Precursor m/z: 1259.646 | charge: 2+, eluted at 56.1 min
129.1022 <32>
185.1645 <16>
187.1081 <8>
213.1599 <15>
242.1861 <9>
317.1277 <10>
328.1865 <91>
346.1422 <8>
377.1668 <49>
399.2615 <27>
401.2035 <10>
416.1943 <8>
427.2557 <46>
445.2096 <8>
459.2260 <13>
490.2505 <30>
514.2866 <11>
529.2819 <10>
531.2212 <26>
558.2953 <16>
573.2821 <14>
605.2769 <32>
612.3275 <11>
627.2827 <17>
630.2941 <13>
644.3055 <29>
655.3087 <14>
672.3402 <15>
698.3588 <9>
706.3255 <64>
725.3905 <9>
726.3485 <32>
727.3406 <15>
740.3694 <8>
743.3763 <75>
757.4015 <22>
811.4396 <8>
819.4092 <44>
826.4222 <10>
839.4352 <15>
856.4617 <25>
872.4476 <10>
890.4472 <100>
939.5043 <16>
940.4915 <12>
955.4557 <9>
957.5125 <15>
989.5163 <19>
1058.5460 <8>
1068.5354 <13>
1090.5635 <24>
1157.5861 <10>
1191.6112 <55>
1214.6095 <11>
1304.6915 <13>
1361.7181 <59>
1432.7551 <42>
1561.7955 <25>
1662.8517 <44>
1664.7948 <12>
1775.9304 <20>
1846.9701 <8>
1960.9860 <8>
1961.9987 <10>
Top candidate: VIDVMNALTEAGITTVALTDLKDD (fairly high, 90%)
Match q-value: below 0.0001 | Taxon: Akkermansia muciniphila | Neutral mass: 2517.277 Da | Order not fixed by the main ion series: V1-I2, K22-D24
Fragment annotation:
a2: 185.1645
b2: 213.1599
int(LK): 242.1861
int(MNA): 317.1277
b3: 328.1865
int(DVM): 346.1422
y3: 377.1668
a4: 399.2615
int(ALTD): 401.2035
int(VMNA): 416.1943
b4: 427.2557
int(IDVM): 459.2260
y4: 490.2505
b5: 558.2953
y5: 605.2769
b6-NH3: 655.3087
b6: 672.3402
y6: 706.3255
b7-NH3: 726.3485
b7: 743.3763
y7: 819.4092
b8-NH3: 839.4352
b8: 856.4617
y8: 890.4472
b9-H2O: 939.5043
b9: 957.5125
y9: 989.5163
b10-H2O: 1068.5354
y10: 1090.5635
b11: 1157.5861
y11: 1191.6112
b12: 1214.6095
y12: 1304.6915
y13: 1361.7181
y14: 1432.7551
y15: 1561.7955
y16: 1662.8517
y17: 1775.9304
y18: 1846.9701

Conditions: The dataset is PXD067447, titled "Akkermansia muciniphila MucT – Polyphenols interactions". Sample origin: Akkermansia muciniphila ATCC BAA-835. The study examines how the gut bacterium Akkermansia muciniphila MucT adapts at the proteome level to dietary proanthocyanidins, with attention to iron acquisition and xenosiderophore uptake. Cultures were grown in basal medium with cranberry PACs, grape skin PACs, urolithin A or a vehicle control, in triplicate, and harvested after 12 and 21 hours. Sample details: strain: MucT (ATCC BAA-835); material: cells; medium: basal medium; treatment: vehicle control; time: 21 h. Enzyme: trypsin. Spectra from Orbitrap Exploris 480, fragmentation method HCD.